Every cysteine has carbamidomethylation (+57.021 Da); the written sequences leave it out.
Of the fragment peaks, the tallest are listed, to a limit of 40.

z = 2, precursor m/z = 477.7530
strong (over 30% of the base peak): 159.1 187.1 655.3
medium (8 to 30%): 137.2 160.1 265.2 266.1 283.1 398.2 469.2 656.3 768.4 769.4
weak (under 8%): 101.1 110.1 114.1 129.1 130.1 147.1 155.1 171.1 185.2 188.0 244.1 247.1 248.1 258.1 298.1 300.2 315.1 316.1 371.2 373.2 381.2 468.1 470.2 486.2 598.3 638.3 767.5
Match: SVLGEADQK(+8.01), probability 99%
Mods: a heavy SILAC label on K9; Precursor error: +0.5 ppm; Share of listed intensity explained: 82%; Protein: Alanine--tRNA ligase, cytoplasmic (AARS1, P49588); Species: Homo sapiens; Precursor neutral mass: 953.491 Da
Assigned peaks:
159.1  a2
187.1  b2
655.3  y6
768.4  y7
266.1  y2-NH3
283.1  y2
769.4  y7+i
469.2  y4
265.2  y2-H2O
656.3  y6+i
137.2  y1-H2O
398.2  y3
598.3  y5
486.2  b5
300.2  b3
155.1  y1
470.2  y4+i
638.3  y6-NH3
381.2  y3-NH3
468.1  b5-H2O

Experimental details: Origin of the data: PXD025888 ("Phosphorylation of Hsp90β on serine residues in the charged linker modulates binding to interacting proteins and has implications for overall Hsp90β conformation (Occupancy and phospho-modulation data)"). Sample source (organism): Homo sapiens. What were the spectra measured on? Orbitrap Fusion. Fragment tolerance: 0.5 m/z.